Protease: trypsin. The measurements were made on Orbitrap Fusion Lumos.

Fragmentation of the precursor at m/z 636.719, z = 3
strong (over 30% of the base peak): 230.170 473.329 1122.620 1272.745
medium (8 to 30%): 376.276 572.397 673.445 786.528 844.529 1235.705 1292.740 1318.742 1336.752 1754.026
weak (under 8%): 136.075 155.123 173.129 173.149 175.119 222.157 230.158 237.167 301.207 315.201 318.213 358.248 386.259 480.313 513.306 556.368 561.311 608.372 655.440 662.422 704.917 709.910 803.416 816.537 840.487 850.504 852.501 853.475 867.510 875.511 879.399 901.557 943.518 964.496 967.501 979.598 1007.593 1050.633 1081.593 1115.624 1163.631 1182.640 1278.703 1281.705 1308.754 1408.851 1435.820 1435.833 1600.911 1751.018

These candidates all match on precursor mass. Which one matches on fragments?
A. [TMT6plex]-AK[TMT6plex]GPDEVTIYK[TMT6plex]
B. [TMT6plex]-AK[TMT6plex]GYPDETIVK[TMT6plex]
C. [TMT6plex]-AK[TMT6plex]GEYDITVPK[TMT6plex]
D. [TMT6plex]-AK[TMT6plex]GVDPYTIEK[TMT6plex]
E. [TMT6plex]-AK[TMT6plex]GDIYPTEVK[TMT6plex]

Chosen: C ([TMT6plex]-AK[TMT6plex]GEYDITVPK[TMT6plex]).

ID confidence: high
Peak identities:
1122.620: b6
473.329: y2
230.170: cleaved tag
1318.742: b8-H2O
1235.705: b7
1336.752: b8
376.276: y1
844.529: b4
786.528: y5
673.445: y4
572.397: y3
1435.820: b9
237.167: y2^2
979.598: a5
1007.593: b5
816.537: a4
1308.754: a8
301.207: b1
901.557: y6
136.075: Imm-Y
358.248: b3^2
655.440: y4-H2O